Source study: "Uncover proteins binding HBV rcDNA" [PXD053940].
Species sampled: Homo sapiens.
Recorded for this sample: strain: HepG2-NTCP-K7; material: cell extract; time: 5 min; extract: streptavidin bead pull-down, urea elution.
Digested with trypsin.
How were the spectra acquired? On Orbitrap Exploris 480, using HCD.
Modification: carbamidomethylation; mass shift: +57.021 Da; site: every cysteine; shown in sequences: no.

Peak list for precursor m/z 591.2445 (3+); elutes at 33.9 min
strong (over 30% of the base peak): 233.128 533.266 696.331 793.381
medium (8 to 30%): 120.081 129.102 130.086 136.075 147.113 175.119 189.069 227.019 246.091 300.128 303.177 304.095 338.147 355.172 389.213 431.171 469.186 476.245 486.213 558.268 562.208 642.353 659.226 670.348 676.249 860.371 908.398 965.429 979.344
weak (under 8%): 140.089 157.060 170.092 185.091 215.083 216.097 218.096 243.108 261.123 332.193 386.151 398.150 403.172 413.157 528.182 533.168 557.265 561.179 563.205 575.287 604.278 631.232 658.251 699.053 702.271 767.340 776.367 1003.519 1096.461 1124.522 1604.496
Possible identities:
#1 MGGGGAMNMGDPYGSGGQK | near certain, 99%
Mods: none; Calculated mass: 1770.7124 Da; Mass error: -0.4 ppm; Share of listed intensity explained: 66%; Bonds covered: 14 of 18; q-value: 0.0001
Labelled peaks: y_1-H2O = 129.102, y_1-NH3 = 130.086, immonium Y = 136.075, y_1 = 147.113, b_2 = 189.069, a_3 = 218.096, PY-CO internal = 233.128, GGQ internal = 243.108, b_3 = 246.091, PY internal = 261.123, MGD internal = 304.095, y_3 = 332.193, y_4 = 389.213, a_6 = 403.172, b_6-H2O = 413.157, b_6 = 431.171, y_5 = 476.245, y_6 = 533.266, b_7 = 562.208, b_8-H2O = 658.251, b_8-NH3 = 659.226, b_8 = 676.249, y_7 = 696.331, y_8-NH3 = 776.367, y_8 = 793.381, y_9 = 908.398, y_10 = 965.429, b_11 = 979.344, y_11 = 1096.461